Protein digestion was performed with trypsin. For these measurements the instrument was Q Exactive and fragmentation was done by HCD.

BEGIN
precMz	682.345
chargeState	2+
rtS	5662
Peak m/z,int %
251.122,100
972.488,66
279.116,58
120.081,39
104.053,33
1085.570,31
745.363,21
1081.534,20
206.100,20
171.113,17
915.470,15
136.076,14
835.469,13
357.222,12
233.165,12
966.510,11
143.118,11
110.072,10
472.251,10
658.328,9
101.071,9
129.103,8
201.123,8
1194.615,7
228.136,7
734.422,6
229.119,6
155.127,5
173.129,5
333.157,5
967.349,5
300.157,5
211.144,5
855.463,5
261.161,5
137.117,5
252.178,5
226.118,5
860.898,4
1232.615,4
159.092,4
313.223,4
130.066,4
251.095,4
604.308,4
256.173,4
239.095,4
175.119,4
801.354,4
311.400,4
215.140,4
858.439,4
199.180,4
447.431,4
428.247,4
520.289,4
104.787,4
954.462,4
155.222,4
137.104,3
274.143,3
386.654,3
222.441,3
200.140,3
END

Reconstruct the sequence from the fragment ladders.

The precursor is at m/z 682.345, its charge is 2+, and its neutral mass is 1362.675 Da.

y series, read from the C-terminus, starting from water plus a proton (19.018):
y1 155.127: +136.109 = K(+8.01)
y2 256.173: +101.046 = T
y3 357.222: +101.049 = T
y4 472.251: +115.029 = D
y5 658.328: +186.077 = W
y6 745.363: +87.035 = S
y7 858.439: +113.076 = L/I
y8 915.470: +57.031 = G
y9 972.488: +57.018 = G
y10 1085.570: +113.082 = L/I
Whole peptide (MH+) minus the last y ion: 278.11 = perhaps F + M (order unknown)

Reading, N- to C-terminus: [gap 278.11]LGGLSWDTTK[Label:13C(6)15N(2)] (unresolved stretches are given as masses). L = Leu or Ile.

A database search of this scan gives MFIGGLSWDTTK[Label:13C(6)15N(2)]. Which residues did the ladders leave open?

- MF: calculated 278.109, observed 278.11
The peptide's calculated mass is 1362.673 Da.

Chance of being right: 99%
Fragment assignments: 155.127 = y1, 256.173 = y2, 357.222 = y3, 472.251 = y4, 658.328 = y5, 745.363 = y6, 858.439 = y7, 915.470 = y8, 972.488 = y9, 1085.570 = y10, 279.116 = b2, 137.117 = y1-H2O, 251.122 = a2, 143.118 = int. IG-CO, 171.113 = int. IG, 173.129 = int. LS-CO, 201.123 = int. LS, 228.136 = int. IGG, 233.165 = int. FI-CO, 261.161 = int. FI, 104.053 = Imm-M, 120.081 = Imm-F, 159.092 = Imm-W